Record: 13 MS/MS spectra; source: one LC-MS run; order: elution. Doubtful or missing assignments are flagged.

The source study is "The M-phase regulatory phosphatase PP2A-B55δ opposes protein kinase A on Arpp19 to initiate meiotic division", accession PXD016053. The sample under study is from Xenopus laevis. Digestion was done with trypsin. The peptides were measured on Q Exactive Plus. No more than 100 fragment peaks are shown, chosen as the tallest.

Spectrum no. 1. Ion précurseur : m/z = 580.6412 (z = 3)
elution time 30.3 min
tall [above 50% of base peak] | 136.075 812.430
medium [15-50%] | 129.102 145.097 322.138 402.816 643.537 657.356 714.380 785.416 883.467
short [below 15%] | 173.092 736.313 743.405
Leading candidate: KAQQIGADAAAGPNGELK at M+1
Confidence: 90%
Theoretical neutral mass: 1737.9010 Da
Fragment matches: 129.102 y1-H2O; 657.356 y6; 714.380 y7; 785.416 y8; 812.430 b8; 883.467 b9

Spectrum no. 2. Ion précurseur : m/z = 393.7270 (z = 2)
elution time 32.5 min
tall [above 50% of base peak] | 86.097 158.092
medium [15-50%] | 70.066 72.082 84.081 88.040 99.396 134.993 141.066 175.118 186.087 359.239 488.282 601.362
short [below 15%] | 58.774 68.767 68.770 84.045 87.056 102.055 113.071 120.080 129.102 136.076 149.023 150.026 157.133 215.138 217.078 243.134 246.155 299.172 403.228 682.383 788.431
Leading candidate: NALELAR
Confidence: 98%
Theoretical neutral mass: 785.4396 Da | Precursor mass error: -0.1 ppm
Fragment matches: 84.045 E-H2O immonium; 86.097 L/I immonium; 87.056 a1; 102.055 E immonium; 158.092 a2; 175.118 y1; 186.087 b2; 215.138 LE-CO internal; 243.134 LE internal; 246.155 y2; 299.172 b3; 359.239 y3; 488.282 y4; 601.362 y5

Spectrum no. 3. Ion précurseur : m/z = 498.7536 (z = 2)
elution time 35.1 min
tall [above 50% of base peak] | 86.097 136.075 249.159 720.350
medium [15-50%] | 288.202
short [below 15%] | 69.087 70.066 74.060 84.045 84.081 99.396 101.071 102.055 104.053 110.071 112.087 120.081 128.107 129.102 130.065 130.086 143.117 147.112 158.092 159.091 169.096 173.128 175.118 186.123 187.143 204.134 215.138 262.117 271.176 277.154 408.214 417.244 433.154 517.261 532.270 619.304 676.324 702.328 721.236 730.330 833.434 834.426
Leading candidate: YITSDELR
Confidence: 99%
Theoretical neutral mass: 995.4924 Da | Precursor mass error: +0.3 ppm | Termini: one end was not made by the enzyme
Fragment matches: 74.060 T immonium; 84.045 E-H2O immonium; 86.097 L/I immonium; 102.055 E immonium; 112.087 R-NH3 immonium; 136.075 Y immonium; 158.092 y1-NH3; 175.118 y1; 187.143 IT-CO internal; 215.138 IT internal; 249.159 a2; 271.176 y2-NH3; 277.154 b2; 288.202 y2; 408.214 y7-H2O++; 417.244 y3; 433.154 TSDE internal; 532.270 y4; 619.304 y5; 720.350 y6; 833.434 y7

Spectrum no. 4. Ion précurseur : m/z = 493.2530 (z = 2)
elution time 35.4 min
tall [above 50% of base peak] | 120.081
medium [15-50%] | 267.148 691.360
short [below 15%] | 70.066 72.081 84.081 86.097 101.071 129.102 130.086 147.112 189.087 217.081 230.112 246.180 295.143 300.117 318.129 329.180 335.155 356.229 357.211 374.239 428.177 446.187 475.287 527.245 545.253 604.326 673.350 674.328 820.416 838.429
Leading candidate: FFSETQVK
Confidence: 99%
Theoretical neutral mass: 984.4916 Da | Precursor mass error: -0.2 ppm | Termini: one end was not made by the enzyme
Fragment matches: 72.081 V immonium; 84.081 K-NH3 immonium; 101.071 Q immonium; 120.081 F immonium; 129.102 y1-H2O; 130.086 y1-NH3; 147.112 y1; 189.087 SE-CO internal; 217.081 SE internal; 230.112 TQ internal; 246.180 y2; 267.148 a2; 295.143 b2; 300.117 SET-H2O internal; 318.129 SET internal; 329.180 TQV internal; 356.229 y3-H2O; 357.211 y3-NH3; 374.239 y3; 446.187 SETQ internal; 475.287 y4; 604.326 y5; 673.350 y6-H2O; 674.328 y6-NH3; 691.360 y6; 820.416 y7-H2O; 838.429 y7

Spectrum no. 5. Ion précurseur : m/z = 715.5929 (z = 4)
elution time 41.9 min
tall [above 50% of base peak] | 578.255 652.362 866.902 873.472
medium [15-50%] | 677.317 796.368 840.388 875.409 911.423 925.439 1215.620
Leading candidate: RPDGM(ox)YSRPVFGPDGTVVAYVSDSNR at M+1
Confidence: 55%
Fragment matches: 578.255 y5; 677.317 y6; 796.368 b14++; 840.388 y7; 866.902 b16-NH3++; 875.409 b16++; 911.423 y8

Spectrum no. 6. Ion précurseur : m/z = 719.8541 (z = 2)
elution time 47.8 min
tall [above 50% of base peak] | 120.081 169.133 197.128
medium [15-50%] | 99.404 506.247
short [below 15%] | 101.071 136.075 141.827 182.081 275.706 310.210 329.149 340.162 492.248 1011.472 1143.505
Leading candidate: VPVLESHYGQFY
Confidence: 85%
Theoretical neutral mass: 1437.6929 Da | Precursor mass error: +0.5 ppm | Termini: one end was not made by the enzyme
Fragment matches: 101.071 Q immonium; 120.081 F immonium; 136.075 Y immonium; 169.133 a2; 182.081 y1; 197.128 b2; 329.149 y2; 1143.505 y9

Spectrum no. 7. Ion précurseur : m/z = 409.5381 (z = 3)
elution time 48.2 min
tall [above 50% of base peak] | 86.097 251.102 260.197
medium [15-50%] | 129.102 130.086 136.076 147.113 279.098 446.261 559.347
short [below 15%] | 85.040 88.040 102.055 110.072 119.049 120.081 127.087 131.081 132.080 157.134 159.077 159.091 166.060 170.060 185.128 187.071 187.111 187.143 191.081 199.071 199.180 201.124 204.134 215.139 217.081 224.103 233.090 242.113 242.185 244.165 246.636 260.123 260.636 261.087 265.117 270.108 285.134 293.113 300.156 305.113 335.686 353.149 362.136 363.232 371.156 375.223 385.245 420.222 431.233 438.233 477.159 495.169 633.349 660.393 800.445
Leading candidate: DYESATLADIK at M+1
Confidence: 99%
Theoretical neutral mass: 1224.5874 Da
Fragment matches: 86.097 L/I immonium; 88.040 a1; 102.055 E immonium; 129.102 y1-H2O; 130.086 y1-NH3; 131.081 SA-CO internal; 136.076 Y immonium; 147.113 y1; 157.134 LA-CO internal; 159.077 SA internal; 185.128 LA internal; 187.071 AD internal; 187.143 TL-CO internal; 199.071 ES-H2O internal; 215.139 TL internal; 217.081 ES internal; 242.113 SAT-H2O internal; 242.185 y2-H2O; 251.102 a2; 260.123 SAT internal; 260.197 y2; 261.087 b2-H2O; 265.117 YE-CO internal; 279.098 b2; 293.113 YE internal; 300.156 LAD internal; 375.223 y3; 446.261 y4; 477.159 b4-H2O; 495.169 b4; 559.347 y5; 660.393 y6; 800.445 y8-H2O

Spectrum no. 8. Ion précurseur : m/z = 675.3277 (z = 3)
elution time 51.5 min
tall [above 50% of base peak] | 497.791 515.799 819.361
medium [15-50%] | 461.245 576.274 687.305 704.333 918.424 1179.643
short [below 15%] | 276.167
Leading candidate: WLQLAETTYVDQN(deam)GQTR
Confidence: 90%
Theoretical neutral mass: 2022.9647 Da | Precursor mass error: -1.7 ppm
Fragment matches: 276.167 y2; 461.245 y4; 576.274 y5; 687.305 y6-NH3; 704.333 y6; 819.361 y7; 918.424 y8

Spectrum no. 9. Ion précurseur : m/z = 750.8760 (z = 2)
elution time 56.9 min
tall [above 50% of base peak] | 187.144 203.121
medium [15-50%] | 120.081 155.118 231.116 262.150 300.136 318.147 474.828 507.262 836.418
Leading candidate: VMSFTVTLDTAMGK
Confidence: 90%
Theoretical neutral mass: 1499.7364 Da | Precursor mass error: +0.7 ppm
Fragment matches: 120.081 F immonium; 203.121 a2; 231.116 b2; 300.136 b3-H2O; 318.147 b3; 507.262 y5; 836.418 y8

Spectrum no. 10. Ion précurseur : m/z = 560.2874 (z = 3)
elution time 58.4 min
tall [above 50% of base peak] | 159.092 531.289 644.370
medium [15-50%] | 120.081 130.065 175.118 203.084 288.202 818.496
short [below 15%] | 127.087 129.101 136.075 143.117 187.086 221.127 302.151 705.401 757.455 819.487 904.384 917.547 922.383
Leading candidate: EKGYEEWLLNELR
Confidence: 45%
Other contenders: EKGYEEWLLNEIR, 45%
Mass alone cannot separate the I and L versions.
Fragment matches, assuming the first: 136.075 Y immonium; 159.092 W immonium; 175.118 y1; 288.202 y2; 531.289 y4; 644.370 y5; 757.455 y6; 904.384 b7-H2O; 922.383 b7

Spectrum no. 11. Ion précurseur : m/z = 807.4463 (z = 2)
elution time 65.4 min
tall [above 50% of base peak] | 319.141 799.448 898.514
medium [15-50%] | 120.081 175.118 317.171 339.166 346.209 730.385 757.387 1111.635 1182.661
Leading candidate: FGNLANVVGPWIQAK
Confidence: 90%
Theoretical neutral mass: 1612.8726 Da | Precursor mass error: +3.4 ppm | Termini: one end was not made by the enzyme
Fragment matches: 120.081 F immonium; 319.141 b3; 346.209 y3; 799.448 y7; 898.514 y8; 1111.635 y10; 1182.661 y11

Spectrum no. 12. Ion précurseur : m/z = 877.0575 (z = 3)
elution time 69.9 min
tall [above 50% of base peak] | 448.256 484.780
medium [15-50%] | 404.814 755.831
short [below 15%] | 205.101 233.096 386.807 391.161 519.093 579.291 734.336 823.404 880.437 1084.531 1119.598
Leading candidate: TMSAISSSTDPSSYEGFGPFMPGFK at M+1
Confidence: 90%
Theoretical neutral mass: 2627.1560 Da
Fragment matches: 205.101 a2; 233.096 b2; 391.161 b4; 448.256 y4; 579.291 y5; 823.404 y7; 880.437 y8; 1084.531 y10

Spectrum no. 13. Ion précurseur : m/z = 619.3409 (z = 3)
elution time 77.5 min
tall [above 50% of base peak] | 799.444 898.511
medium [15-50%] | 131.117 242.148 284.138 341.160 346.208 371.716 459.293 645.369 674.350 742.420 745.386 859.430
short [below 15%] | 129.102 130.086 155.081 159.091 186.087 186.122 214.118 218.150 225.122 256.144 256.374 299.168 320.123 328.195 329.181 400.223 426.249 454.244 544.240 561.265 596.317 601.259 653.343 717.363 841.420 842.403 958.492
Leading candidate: LQFGN(deam)LANVVGPWIQAK
Confidence: 90%
Theoretical neutral mass: 1854.9992 Da | Precursor mass error: +0.9 ppm
Fragment matches: 129.102 y1-H2O; 130.086 y1-NH3; 155.081 GP internal; 159.091 W immonium; 186.087 AN internal; 186.122 NV-CO internal; 214.118 NV internal; 218.150 y2; 225.122 b2-NH3; 242.148 b2; 256.144 PW-CO internal; 284.138 PW internal; 299.168 LAN internal; 320.123 FGN(deam) internal; 328.195 y3-H2O; 329.181 y3-NH3; 341.160 GPW internal; 346.208 y3; 371.716 y6++; 400.223 y7++; 454.244 GPWI internal; 459.293 y4; 544.240 b5-NH3; 561.265 b5; 596.317 PWIQA internal; 645.369 y5; 674.350 b6; 742.420 y6; 745.386 b7; 799.444 y7; 841.420 b8-H2O; 842.403 b8-NH3; 859.430 b8; 898.511 y8; 958.492 b9